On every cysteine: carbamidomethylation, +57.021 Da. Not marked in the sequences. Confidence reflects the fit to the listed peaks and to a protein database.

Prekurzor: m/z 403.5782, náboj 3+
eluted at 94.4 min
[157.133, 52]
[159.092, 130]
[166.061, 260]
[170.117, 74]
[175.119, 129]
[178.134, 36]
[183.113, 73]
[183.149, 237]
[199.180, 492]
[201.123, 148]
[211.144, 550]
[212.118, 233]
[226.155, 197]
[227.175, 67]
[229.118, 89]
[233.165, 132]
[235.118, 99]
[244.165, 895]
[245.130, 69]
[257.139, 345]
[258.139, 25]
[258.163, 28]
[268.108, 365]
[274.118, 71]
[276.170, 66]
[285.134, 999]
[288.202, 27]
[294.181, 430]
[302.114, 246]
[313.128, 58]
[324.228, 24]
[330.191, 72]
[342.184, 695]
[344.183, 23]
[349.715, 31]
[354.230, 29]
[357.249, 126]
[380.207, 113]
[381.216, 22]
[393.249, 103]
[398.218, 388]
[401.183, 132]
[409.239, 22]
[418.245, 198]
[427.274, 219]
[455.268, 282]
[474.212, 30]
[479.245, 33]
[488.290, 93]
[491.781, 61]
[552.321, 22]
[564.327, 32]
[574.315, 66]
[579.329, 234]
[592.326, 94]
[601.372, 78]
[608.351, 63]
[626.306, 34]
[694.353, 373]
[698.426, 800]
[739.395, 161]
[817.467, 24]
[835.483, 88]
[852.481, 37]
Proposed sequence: IIFHPLMLPK [99%]
Mods: none
Molecular formula: C60H97N13O11S
Theoretical neutral mass: 1207.7151 Da
Precursor error: -1.9 ppm
Intensity explained: 41%
Source protein: Alcohol dehydrogenase 2 (SPO2609, Q5LQ86)
Protein positions: 168-177
Species: Ruegeria pomeroyi
Measured neutral mass: 1207.713 Da
Order not shown by the fragments: P9-K10
Explained peaks: 244.165 (y2), 357.249 (y3), 488.290 (y4), 601.372 (y5), 698.426 (y6), 349.715 (y6 2+), 835.483 (y7), 418.245 (y7 2+), 491.781 (y8 2+), 227.175 (b2), 608.351 (b5), 852.481 (b7), 226.155 (y2-H2O), 199.180 (a2), 342.184 (PLM internal), 398.218 (IFH internal), 455.268 (PLML internal), 479.245 (HPLM internal), 552.321 (PLMLP internal)

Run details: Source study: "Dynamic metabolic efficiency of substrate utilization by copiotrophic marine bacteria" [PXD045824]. The study's record names Alteromonas macleodii and Ruegeria pomeroyi DSS-3. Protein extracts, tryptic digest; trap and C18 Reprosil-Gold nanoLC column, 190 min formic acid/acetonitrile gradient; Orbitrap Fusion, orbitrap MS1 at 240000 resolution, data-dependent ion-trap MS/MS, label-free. The sample: strain: DSS-3; material: cells; medium: glucose + acetate. The peptides come from proteins digested with trypsin. MS used: Orbitrap Fusion.